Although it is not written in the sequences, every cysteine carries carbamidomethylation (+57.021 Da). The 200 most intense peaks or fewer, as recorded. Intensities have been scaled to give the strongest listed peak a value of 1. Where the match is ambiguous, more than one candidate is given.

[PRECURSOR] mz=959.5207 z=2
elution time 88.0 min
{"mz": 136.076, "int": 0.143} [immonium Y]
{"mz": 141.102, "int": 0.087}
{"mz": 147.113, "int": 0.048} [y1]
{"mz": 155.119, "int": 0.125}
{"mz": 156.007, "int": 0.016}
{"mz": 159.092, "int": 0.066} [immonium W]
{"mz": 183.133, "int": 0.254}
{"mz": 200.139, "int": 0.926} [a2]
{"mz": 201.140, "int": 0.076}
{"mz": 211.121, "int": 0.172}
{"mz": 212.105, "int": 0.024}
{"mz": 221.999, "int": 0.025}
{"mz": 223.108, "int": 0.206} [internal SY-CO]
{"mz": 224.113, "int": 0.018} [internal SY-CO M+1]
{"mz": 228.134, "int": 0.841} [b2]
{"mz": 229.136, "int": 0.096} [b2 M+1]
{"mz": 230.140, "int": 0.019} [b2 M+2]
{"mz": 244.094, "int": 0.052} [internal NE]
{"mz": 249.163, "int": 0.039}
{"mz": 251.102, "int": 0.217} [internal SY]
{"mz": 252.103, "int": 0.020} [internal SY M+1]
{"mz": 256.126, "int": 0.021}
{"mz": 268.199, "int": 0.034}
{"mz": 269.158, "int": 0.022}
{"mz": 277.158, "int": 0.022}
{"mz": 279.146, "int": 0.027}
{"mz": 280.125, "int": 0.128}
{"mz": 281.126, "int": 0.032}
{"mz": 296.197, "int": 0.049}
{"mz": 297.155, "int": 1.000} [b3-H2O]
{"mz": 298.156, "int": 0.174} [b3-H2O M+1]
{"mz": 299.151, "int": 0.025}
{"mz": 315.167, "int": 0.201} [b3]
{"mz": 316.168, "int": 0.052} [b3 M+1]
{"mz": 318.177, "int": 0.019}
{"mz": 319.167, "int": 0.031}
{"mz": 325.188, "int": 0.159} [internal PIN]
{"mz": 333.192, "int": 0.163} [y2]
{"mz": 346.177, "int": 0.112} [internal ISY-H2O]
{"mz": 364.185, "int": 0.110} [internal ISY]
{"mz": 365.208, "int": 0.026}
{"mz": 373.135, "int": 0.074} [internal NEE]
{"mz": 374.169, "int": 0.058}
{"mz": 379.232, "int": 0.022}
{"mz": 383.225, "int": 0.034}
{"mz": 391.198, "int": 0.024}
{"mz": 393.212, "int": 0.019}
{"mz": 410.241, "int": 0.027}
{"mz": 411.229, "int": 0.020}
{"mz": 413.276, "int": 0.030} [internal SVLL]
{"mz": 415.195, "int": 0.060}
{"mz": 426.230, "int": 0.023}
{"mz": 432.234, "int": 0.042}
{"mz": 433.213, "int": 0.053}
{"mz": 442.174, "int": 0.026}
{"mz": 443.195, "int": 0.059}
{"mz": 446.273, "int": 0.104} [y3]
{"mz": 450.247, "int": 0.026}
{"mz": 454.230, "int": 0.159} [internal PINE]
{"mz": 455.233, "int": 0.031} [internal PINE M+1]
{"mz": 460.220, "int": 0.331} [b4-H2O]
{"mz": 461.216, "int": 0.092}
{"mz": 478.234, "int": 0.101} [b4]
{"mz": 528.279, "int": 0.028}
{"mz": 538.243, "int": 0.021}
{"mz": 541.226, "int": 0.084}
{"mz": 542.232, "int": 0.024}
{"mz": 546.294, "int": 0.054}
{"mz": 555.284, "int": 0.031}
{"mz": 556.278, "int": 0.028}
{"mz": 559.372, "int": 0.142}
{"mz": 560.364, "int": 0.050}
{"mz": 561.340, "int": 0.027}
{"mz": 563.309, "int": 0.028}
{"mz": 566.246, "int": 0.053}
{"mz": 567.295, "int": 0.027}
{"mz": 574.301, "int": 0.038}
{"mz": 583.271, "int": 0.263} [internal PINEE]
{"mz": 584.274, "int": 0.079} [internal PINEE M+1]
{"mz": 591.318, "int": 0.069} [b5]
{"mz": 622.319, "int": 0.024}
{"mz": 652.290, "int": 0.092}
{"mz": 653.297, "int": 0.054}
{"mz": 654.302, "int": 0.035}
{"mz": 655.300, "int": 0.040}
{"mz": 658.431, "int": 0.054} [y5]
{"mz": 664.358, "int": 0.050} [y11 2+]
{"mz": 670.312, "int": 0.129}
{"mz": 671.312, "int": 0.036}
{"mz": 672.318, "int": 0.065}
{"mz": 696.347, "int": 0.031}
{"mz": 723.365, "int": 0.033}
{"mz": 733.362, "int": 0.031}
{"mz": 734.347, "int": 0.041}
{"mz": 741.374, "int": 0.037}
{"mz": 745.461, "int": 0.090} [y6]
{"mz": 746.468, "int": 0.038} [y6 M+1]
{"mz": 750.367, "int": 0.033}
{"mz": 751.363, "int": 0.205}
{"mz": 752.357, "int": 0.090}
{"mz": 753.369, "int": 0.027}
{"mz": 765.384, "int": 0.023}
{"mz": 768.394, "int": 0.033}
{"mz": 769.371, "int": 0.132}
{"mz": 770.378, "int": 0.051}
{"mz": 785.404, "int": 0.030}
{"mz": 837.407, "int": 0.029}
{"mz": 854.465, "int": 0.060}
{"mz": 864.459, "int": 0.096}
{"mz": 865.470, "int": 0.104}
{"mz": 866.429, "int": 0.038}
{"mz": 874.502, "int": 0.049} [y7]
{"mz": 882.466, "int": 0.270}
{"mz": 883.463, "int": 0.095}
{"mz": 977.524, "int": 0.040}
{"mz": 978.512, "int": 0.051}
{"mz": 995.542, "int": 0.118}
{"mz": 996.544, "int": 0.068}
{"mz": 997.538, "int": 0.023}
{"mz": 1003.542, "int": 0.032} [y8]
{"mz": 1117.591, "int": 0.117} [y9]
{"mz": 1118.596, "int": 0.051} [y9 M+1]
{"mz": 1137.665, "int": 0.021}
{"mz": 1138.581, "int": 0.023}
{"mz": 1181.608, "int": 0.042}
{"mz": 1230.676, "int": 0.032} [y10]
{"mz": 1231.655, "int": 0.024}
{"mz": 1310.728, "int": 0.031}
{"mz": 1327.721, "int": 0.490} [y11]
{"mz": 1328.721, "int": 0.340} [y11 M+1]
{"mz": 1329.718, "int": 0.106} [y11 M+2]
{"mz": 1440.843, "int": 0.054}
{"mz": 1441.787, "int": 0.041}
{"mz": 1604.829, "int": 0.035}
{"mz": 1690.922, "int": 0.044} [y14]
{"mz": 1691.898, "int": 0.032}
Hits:
  NISYLPINEESVLLWK (99%)
Modified residues: none | Molecular formula: C90H140N20O26 | Monoisotopic mass: 1917.0248 Da | Matched intensity: 59% | Source protein: Capsular polysaccharide biosynthesis protein Cps4H (cps4H, A0A0H2UNF4) | Taxon: Streptococcus pneumoniae | Stretches of unproven order: N1-I2, V12-L13

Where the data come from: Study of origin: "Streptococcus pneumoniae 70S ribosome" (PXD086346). Origin (species): Streptococcus pneumoniae TIGR4. Sample details: strain: TIGR4; material: purified 70S ribosome; genotype: wild type; extract: in-gel trypsin digest, three gel slices. enzyme=trypsin. The spectra were recorded on Q Exactive HF.